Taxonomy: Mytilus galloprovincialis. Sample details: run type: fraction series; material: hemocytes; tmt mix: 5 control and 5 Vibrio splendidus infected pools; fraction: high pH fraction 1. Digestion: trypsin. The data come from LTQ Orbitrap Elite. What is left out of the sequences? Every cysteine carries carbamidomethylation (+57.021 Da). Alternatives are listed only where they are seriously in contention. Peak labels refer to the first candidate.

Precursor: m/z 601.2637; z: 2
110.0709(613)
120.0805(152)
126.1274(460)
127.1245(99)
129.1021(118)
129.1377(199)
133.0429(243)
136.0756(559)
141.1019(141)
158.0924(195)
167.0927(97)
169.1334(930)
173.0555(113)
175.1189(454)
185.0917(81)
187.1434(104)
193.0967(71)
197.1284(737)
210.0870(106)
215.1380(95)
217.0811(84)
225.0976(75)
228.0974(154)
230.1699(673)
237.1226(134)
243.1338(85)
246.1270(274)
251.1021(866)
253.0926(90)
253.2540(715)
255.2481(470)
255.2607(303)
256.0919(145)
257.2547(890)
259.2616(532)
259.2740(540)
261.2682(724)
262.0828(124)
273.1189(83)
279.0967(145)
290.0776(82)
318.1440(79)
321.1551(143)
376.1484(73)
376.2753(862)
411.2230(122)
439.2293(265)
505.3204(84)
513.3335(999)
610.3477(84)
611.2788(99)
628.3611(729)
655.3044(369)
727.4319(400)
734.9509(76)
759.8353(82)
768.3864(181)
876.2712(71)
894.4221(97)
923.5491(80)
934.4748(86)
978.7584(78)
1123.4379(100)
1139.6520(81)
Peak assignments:
175.1189  y1
439.2293  y3
655.3044  y5
768.3864  y6
173.0555  b2
158.0924  y1-NH3
321.1551  y2-NH3
256.0919  b3-H2O
133.0429  C(cam) immonium
136.0756  Y immonium
Sequence: DGTCITDTYR [probable, 90%]
Modified residues: only the fixed ones | Elemental formula: C48H76N14O20S | Calculated mass: 1200.5081 Da | Backbone bonds with an ion: 5 of 9 | Taxon: Mytilus galloprovincialis | Precursor neutral mass: 1200.513 Da